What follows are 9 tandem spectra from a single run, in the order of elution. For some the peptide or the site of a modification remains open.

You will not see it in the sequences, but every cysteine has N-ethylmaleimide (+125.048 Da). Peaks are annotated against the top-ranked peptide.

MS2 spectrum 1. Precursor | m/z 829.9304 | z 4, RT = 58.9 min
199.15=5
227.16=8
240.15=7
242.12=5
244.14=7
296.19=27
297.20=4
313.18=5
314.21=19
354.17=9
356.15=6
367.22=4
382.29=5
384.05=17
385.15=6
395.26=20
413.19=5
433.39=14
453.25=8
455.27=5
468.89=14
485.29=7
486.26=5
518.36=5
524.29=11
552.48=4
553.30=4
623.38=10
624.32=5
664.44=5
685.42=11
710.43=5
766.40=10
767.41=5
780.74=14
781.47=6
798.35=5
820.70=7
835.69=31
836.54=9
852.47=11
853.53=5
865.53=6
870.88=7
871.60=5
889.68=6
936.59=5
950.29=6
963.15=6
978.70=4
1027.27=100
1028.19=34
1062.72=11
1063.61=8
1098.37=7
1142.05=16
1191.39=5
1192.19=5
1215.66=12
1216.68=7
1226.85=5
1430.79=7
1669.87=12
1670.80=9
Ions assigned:
  453.25 y7 2+
  524.29 y9 2+ +AA
  1215.66 y11 +PA
  1430.79 y14 +GSA
  1669.87 y17 +PAA
  835.69 y17 2+
  870.88 y18 2+ +A
  950.29 y20 2+ +SA
  978.70 y21 2+ +G
  1027.27 y22 2+ +P
  685.42 y22 3+
  1062.72 y23 2+ +A
  1098.37 y24 2+ +A
  1142.05 y25 2+ +S
  1191.39 y26 2+ +V
  1226.85 y27 2+ +A
  227.16 b2 +(+42.01)-LA
  314.21 b3 +S
  413.19 b4 +V
  766.40 b9
  865.53 b10 +V
  433.39 b10 2+
  936.59 b11 +A
  468.89 b11 2+
  296.19 b3-H2O
  395.26 b4-H2O
  199.15 a2
  767.41 b9 isotope
  1216.68 y11 isotope
  1670.80 y17 isotope
Top candidate: (+42.01)-LASVPAGGAVAVSAAPGSAAPAAGSAPAAAEEKKDEK - 0.75
Precursor neutral mass: 3315.692 Da

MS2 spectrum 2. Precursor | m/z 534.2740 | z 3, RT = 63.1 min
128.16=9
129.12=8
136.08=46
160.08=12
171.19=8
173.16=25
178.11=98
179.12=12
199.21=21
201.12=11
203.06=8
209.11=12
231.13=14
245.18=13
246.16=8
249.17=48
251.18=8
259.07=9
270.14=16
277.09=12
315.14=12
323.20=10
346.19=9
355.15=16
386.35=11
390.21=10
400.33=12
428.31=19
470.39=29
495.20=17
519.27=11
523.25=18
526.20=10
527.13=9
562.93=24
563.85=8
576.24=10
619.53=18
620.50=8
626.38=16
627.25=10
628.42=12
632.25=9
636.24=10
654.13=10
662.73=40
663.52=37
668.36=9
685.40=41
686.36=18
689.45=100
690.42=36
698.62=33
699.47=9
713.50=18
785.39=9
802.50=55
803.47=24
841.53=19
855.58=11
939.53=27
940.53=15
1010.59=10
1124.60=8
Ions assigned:
  390.21 y3 +QSR
  519.27 y4 +E
  632.25 y5 +I
  689.45 y6 +G
  802.50 y7 +L
  939.53 y8 +H
  470.39 y8 2+
  1010.59 y9 +A
  1124.60 y10 +N
  562.93 y10 2+
  619.53 y11 2+ +I
  662.73 y12 2+ +S
  698.62 y13 2+ +A
  277.09 b2 +(+42.01)-YA
  400.33 b7 2+
  245.18 y2-NH3
  251.18 y4-H2O 2+
  259.07 b2-H2O
  346.19 b3-H2O
  178.11 a1
  249.17 a2
  136.08 immonium Y
  690.42 y6 isotope
  803.47 y7 isotope
  940.53 y8 isotope
Top candidate: (+42.01)-YASINAHLGIEQSR - 0.85
Cleavages seen: 11 of 13
Precursor neutral mass: 1599.800 Da

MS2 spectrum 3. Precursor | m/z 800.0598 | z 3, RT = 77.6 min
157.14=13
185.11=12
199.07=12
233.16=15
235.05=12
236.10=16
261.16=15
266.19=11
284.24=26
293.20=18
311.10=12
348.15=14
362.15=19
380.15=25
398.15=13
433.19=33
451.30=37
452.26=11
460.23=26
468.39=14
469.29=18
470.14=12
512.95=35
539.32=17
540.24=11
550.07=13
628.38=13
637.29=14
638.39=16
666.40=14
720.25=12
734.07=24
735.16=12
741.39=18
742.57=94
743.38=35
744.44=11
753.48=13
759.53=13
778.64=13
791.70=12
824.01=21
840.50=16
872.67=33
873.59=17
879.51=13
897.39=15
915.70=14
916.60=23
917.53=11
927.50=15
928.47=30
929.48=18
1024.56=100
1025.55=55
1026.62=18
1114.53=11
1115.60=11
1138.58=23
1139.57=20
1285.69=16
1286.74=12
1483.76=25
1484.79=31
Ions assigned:
  284.24 y2 +HK
  468.39 y4 +AL
  539.32 y5 +A
  638.39 y6 +V
  753.48 y7 +D
  840.50 y8 +S
  927.50 y9 +S
  1024.56 y10 +P
  512.95 y10 2+
  1138.58 y11 +N
  1285.69 y12 +F
  1483.76 y14 +PT
  742.57 y14 2+
  824.01 y15 2+ +Y
  872.67 y16 2+ +P
  157.14 b2 +(+42.01)-GG
  311.10 b4 +PG
  398.15 b5 +S
  469.29 b6 +A
  266.19 y2-H2O
  236.10 b3-H2O
  293.20 b4-H2O
  637.29 b8-H2O
  897.39 b10-H2O
  380.15 b5-H2O or y3-NH3
  451.30 y4-NH3 or b6-H2O
  1025.55 y10 isotope
  1139.57 y11 isotope
  1286.74 y12 isotope
Top candidate: (+42.01)-GGPGSAVSPYPTFNPSSDVAALHK - 0.85
Cleavages seen: 17 of 23
Species: Homo sapiens
Precursor neutral mass: 2397.158 Da

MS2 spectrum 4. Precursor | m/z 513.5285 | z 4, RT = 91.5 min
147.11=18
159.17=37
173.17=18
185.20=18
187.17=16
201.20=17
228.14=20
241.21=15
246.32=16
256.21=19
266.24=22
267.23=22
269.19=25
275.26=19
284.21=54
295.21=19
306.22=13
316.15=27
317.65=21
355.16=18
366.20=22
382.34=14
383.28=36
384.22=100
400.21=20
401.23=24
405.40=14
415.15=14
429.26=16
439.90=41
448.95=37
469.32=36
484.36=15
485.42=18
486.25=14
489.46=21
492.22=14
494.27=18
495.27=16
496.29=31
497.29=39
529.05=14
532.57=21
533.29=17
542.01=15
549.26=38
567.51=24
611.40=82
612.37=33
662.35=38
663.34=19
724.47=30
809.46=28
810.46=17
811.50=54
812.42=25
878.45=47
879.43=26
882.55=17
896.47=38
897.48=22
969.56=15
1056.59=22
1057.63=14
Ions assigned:
  147.11 y1 +K
  284.21 y2 +H
  383.28 y3 +V
  611.40 y5 +VE
  306.22 y5 2+
  724.47 y6 +L
  811.50 y7 +S
  882.55 y8 +A
  969.56 y9 +S
  485.42 y9 2+
  1056.59 y10 +S
  529.05 y10 2+
  256.21 b2 +(+42.01)-VN
  355.16 b3 +V
  492.22 b4 +H
  549.26 b5 +G
  275.26 b5 2+
  662.35 b6 +I
  809.46 b7 +F
  405.40 b7 2+
  896.47 b8 +S
  448.95 b8 2+
  542.01 b10 2+ +VS
  366.20 y3-NH3
  494.27 y4-H2O
  878.45 b8-H2O
  489.46 b9-H2O 2+
  228.14 a2
  612.37 y5 isotope
  663.34 b6 isotope
  810.46 b7 isotope
  812.42 y7 isotope
  897.48 b8 isotope
  1057.63 y10 isotope
Top candidate: (+42.01)-VNVHGIFSVSSASLVEVHK - 0.90
Cleavages seen: 16 of 18
Species: Homo sapiens
Precursor neutral mass: 2050.085 Da

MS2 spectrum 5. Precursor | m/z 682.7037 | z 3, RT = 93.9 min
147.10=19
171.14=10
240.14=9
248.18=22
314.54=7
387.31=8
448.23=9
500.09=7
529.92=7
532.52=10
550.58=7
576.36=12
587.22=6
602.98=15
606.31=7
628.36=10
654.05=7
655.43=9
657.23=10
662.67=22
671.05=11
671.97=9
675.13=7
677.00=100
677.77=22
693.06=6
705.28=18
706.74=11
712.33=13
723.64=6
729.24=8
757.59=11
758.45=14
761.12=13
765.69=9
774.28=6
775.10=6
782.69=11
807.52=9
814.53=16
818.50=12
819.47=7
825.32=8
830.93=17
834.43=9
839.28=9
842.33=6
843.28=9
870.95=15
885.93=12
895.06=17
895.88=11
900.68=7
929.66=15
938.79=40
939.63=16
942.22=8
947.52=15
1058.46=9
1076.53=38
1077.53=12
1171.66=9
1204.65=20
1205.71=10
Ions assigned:
  147.10 y1 +K
  248.18 y2 +T
  448.23 y4 +SL
  576.36 y5 +Q
  705.28 y6 +E
  818.50 y7 +I
  947.52 y8 +E
  1076.53 y9 +E
  1204.65 y10 +K
  602.98 y10 2+
  830.93 y14 2+
  895.06 y15 2+ +E
  938.79 y16 2+ +S
  171.14 b1 +(+42.01)-K
  387.31 b3 +SE
  628.36 b5 +IQ
  314.54 b5 2+
  729.24 b6 +T
  842.33 b7 +L
  550.58 b9 2+ +KE
  529.92 y9-H2O 2+
  929.66 y16-H2O 2+
  240.14 b2-H2O
  712.33 b6-NH3
  834.43 b14-H2O 2+
  677.00 p-H2O 3+
  819.47 y7 isotope
  1077.53 y9 isotope
  1205.71 y10 isotope
Top candidate: (+42.01)-KSEIQTLKEEIEQSLTK - 0.90
Cleavages seen: 14 of 16
Species: Homo sapiens
Precursor neutral mass: 2045.089 Da

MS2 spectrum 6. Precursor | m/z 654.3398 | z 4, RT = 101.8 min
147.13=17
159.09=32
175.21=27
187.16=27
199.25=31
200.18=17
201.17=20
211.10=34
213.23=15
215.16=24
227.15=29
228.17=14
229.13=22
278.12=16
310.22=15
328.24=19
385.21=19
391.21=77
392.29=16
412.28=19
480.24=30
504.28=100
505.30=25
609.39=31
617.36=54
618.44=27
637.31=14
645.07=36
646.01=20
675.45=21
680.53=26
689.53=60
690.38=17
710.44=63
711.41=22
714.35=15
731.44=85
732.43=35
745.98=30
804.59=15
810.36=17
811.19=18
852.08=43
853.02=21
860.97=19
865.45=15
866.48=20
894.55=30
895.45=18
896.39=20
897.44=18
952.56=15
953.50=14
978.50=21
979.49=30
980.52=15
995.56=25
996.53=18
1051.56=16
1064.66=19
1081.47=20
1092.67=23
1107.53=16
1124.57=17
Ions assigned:
  175.21 y1 +R
  391.21 y3 +SE
  504.28 y4 +L
  617.36 y5 +L
  731.44 y6 +N
  894.55 y7 +Y
  995.56 y8 +T
  1124.57 y9 +E
  804.59 y14 2+
  229.13 b2 +(+42.01)-VS
  328.24 b3 +V
  385.21 b4 +G
  689.53 b13 2+
  745.98 b14 2+ +I
  810.36 b15 2+ +E
  860.97 b16 2+ +T
  978.50 y8-NH3
  1107.53 y9-NH3
  211.10 b2-H2O
  310.22 b3-H2O
  609.39 b11-H2O 2+
  645.07 b12-H2O 2+
  680.53 b13-H2O 2+
  852.08 b16-H2O 2+
  201.17 a2
  1092.67 a10
  392.29 y3 isotope
  505.30 y4 isotope
  732.43 y6 isotope
  895.45 y7 isotope
  996.53 y8 isotope
Top candidate: (+42.01)-VSVGIHKEDIDAAIETYNLLSER - 0.80
Precursor neutral mass: 2613.330 Da

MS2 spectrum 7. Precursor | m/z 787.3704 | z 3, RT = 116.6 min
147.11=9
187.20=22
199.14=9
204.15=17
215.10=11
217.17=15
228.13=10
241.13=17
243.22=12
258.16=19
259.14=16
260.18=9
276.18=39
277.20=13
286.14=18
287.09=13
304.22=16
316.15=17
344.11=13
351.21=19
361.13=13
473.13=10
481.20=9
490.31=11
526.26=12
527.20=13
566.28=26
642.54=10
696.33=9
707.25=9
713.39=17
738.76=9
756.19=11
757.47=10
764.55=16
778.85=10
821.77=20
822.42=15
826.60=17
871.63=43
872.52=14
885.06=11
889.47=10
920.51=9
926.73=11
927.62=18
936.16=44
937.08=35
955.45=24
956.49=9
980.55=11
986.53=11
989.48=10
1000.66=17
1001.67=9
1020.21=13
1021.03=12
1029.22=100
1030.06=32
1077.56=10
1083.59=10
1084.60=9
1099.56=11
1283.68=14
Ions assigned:
  147.11 y1 +K
  204.15 y2 +G
  351.21 y3 +F
  566.28 y5 +SQ
  713.39 y6 +F
  826.60 y7 +L
  955.45 y8 +E
  1083.59 y9 +K
  1283.68 y11 +SL
  642.54 y11 2+
  764.55 y13 2+ +DE
  821.77 y14 2+ +D
  871.63 y15 2+ +V
  936.16 y16 2+ +E
  1000.66 y17 2+ +E
  1029.22 y18 2+ +G
  304.22 b2 +(+42.01)-NF
  361.13 b3 +G
  490.31 b4 +E
  1077.56 b9
  696.33 y6-NH3
  286.14 b2-H2O
  344.11 b3-NH3
  473.13 b4-NH3
  276.18 a2
  956.49 y8 isotope
Top candidate: (+42.01)-NFGEEVDDESLKELFSQFGK - 0.35
Precursor neutral mass: 2359.089 Da

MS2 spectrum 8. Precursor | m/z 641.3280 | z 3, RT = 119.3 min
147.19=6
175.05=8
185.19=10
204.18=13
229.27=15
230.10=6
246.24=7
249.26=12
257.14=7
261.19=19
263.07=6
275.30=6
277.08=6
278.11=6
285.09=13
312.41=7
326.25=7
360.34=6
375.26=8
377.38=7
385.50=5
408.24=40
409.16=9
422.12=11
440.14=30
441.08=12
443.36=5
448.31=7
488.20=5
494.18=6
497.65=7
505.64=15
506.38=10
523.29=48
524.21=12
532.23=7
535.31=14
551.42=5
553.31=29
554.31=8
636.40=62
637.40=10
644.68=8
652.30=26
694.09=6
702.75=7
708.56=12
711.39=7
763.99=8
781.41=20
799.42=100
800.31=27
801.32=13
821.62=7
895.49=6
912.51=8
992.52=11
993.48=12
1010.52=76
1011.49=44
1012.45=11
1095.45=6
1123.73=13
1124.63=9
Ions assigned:
  147.19 y1 +K
  204.18 y2 +G
  261.19 y3 +G
  408.24 y4 +F
  523.29 y5 +D
  636.40 y6 +I
  799.42 y7 +Y
  912.51 y8 +L
  440.14 b3 +(+42.01)-IFH
  553.31 b4 +I
  277.08 b4 2+
  652.30 b5 +V
  781.41 b6 +E
  895.49 b7 +N
  1010.52 b8 +D
  1123.73 b9 +L
  285.09 b2-H2O
  535.31 b4-H2O
  992.52 b8-H2O
  993.48 b8-NH3
  409.16 y4 isotope
  441.08 b3 isotope
  524.21 y5 isotope
  554.31 b4 isotope
  637.40 y6 isotope
  800.31 y7 isotope
  1011.49 b8 isotope
  1124.63 b9 isotope
Top candidate: (+42.01)-IFHIVENDLYIDFGGK - 0.45
Precursor neutral mass: 1920.962 Da

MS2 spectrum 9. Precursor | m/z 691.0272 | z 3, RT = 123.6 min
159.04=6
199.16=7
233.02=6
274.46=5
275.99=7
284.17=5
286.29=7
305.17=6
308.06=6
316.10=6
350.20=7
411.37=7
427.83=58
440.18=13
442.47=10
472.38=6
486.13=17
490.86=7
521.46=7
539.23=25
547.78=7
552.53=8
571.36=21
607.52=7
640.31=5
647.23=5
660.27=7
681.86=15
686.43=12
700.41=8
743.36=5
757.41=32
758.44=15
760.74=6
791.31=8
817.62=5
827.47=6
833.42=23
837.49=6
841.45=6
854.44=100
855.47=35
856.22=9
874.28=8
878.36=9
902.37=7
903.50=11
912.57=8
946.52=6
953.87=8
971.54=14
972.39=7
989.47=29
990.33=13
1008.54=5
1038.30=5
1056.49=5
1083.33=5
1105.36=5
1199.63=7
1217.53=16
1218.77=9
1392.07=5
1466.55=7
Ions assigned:
  442.47 y4
  571.36 y5 +E
  700.41 y6 +E
  757.41 y7 +G
  854.44 y8 +P
  427.83 y8 2+
  440.18 b3 +(+42.01)-FLH
  539.23 b4 +V
  833.42 b6 +FF
  1217.53 b10
  837.49 y8-NH3
  902.37 b7-H2O
  989.47 b8-H2O
  1199.63 b10-H2O
  686.43 b5 or b12 2+
  758.44 y7 isotope
  855.47 y8 isotope
  990.33 b8-H2O isotope
Top candidate: (+42.01)-FLHVFFSSPLPGEEPIGR - 0.75
Precursor neutral mass: 2070.060 Da

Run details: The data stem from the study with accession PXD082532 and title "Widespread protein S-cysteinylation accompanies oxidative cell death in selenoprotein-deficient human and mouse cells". The study's record names Homo sapiens and Mus musculus. In situ TCA precipitation, lysis with NEM thiol blocking, acetone re-precipitation, in-gel trypsin digestion; C18 nanoLC 130-min gradient, Orbitrap Fusion Lumos with FAIMS (-40/-55/-70 V), DDA with HCD and ion-trap MS2. Sample conditions: extract: in-gel tryptic digest. Protease used: trypsin. Mass spectrometer: Orbitrap Fusion Lumos. Fragmentation method: HCD. Fragment m/z values are accurate only to about 0.5.